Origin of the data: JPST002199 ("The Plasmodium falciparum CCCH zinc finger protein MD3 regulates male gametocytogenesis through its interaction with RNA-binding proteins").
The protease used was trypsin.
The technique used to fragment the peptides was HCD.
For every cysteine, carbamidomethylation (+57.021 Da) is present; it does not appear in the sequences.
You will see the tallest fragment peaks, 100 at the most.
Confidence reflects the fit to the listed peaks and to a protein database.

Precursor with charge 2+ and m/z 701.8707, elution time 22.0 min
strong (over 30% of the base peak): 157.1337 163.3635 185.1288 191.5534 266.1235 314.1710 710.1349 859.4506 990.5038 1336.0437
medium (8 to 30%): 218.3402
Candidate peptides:
1) AIEVMNGKEINGK, 90%
Mods: none
Calculated mass: 1401.7286 Da
Mass error: -1.2 ppm
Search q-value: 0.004
Residues whose order the peaks leave open: A1-I2, N6-K13
Fragment annotation: 859.4506 -> y_8, 990.5038 -> y_9, 185.1288 -> b_2, 314.1710 -> b_3, 157.1337 -> a_2